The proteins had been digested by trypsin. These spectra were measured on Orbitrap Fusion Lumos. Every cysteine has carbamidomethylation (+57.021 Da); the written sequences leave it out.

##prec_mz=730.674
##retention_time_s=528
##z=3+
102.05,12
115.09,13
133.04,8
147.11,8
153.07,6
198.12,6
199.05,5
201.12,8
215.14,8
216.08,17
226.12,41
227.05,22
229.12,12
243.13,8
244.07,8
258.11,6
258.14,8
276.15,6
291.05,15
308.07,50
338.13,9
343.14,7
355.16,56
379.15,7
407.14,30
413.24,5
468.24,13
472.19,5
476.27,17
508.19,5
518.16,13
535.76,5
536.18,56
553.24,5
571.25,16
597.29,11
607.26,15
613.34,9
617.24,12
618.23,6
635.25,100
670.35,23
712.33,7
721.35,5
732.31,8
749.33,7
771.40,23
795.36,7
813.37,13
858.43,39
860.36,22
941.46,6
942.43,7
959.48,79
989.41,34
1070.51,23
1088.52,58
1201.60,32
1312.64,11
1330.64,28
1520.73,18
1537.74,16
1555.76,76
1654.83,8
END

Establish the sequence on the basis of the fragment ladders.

The precursor at m/z 730.674, charge 3+, has a neutral mass of 2189.000 Da.

y ions: C-terminus first, starting mass water plus a proton (19.018):
y1 147.11: +128.09 = K
y2 276.15: +129.04 = E
y4 476.27: +200.12 = a gap consistent with L/I + S, or T + V
y6 670.35: +194.08 = a gap consistent with G + H
y7 771.40: +101.05 = T
y8 858.43: +87.03 = S
y9 959.48: +101.05 = T
y10 1088.52: +129.04 = E
y11 1201.60: +113.08 = L/I
y12 1330.64: +129.04 = E
y14 1555.76: +225.12 = a gap consistent with P + Q
y15 1654.83: +99.07 = V
From the final y ion to the whole peptide (MH+): 535.18 = unidentified residues

b series from the N-terminal end, starting value H+ (1.007):
b2 308.07: +307.06 = a gap consistent with C(+57.02) + M(+15.99)
b3 407.14: +99.07 = V
b4 536.18: +129.04 = E
b5 635.25: +99.07 = V
b6 732.31: +97.06 = P
b7 860.36: +128.05 = Q
b8 989.41: +129.05 = E

These steps get as far as <gap 307.06>VEVPQELETST<gap 194.08><gap 200.12>EK, leaving the gaps open. L stands for leucine or isoleucine, which have the same mass.

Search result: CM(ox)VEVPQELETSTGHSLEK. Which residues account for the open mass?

307.06: C(cam)M(ox), 307.066 by calculation
194.08: GH, 194.080 by calculation
200.12: SL, 200.116 by calculation
The whole peptide comes to 2188.998 Da, against 2189.000 measured.

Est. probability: 0.99
Annotated peaks: 102.05 = imm(E), 133.04 = a1, 147.11 = y1, 198.12 = internal-PQ-CO, 201.12 = internal-SL, 215.14 = internal-EL-CO, 226.12 = internal-PQ, 229.12 = internal-VE, 243.13 = internal-EL, 244.07 = b2-CH4SO, 258.11 = internal-QE, 258.14 = y2-H2O, 276.15 = y2, 308.07 = b2, 343.14 = b3-CH4SO, 355.16 = internal-PQE, 379.15 = a3, 407.14 = b3, 468.24 = internal-PQEL, 472.19 = b4-CH4SO, 476.27 = y4, 508.19 = a4, 535.76 = y10-H2O++, 536.18 = b4, 571.25 = b5-CH4SO, 597.29 = internal-PQELE, 607.26 = a5, 617.24 = b5-H2O, 635.25 = b5, 670.35 = y6, 732.31 = b6, 771.40 = y7, 858.43 = y8, 860.36 = b7, 941.46 = y9-H2O, 959.48 = y9, 989.41 = b8, 1070.51 = y10-H2O, 1088.52 = y10, 1201.60 = y11, 1312.64 = y12-H2O, 1330.64 = y12, 1537.74 = y14-H2O, 1555.76 = y14, 1654.83 = y15